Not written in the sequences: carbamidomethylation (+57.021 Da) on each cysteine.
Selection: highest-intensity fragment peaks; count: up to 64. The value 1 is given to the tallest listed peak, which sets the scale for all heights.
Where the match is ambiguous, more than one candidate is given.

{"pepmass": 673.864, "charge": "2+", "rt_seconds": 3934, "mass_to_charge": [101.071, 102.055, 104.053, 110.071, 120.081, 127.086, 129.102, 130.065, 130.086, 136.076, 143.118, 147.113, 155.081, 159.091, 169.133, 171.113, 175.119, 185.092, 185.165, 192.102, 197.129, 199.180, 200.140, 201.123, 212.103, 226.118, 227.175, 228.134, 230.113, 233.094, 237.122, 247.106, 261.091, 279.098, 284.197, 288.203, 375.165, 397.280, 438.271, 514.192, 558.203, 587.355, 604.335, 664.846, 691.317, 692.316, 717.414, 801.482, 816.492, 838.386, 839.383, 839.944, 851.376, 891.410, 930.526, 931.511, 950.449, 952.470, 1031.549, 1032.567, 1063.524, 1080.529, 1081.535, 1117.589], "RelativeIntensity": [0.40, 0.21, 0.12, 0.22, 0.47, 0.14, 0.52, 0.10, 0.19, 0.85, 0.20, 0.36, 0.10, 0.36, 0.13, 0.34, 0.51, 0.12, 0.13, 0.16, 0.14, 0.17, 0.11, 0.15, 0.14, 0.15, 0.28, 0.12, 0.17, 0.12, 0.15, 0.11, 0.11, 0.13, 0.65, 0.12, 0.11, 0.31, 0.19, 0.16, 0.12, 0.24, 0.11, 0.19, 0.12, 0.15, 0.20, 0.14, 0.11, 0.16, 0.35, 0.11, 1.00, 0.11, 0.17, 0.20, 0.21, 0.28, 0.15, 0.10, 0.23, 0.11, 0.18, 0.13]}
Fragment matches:
m/z 851.376: y7
m/z 284.197: b3
m/z 129.102: y1-H2O
m/z 120.081: immonium F
m/z 147.113: y1
m/z 171.113: b2
m/z 397.280: b4
m/z 1063.524: y9
m/z 950.449: y8
m/z 102.055: immonium E
m/z 143.118: a2
m/z 130.086: y1-NH3
m/z 558.203: internal PSDEE
Sequence: AVILVPSDEEFK (prob. 0.90)
Calculated monoisotopic mass: 1345.7129 Da
Share of listed intensity explained: 34%
Source protein: Uncharacterized protein (A0A7M7LJU2)
Protein's organism: Nasonia vitripennis

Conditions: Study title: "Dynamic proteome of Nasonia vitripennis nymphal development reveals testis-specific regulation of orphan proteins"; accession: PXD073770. Species: Nasonia vitripennis. The protein sample was treated with trypsin for digestion. Analysis was carried out on Q Exactive HF.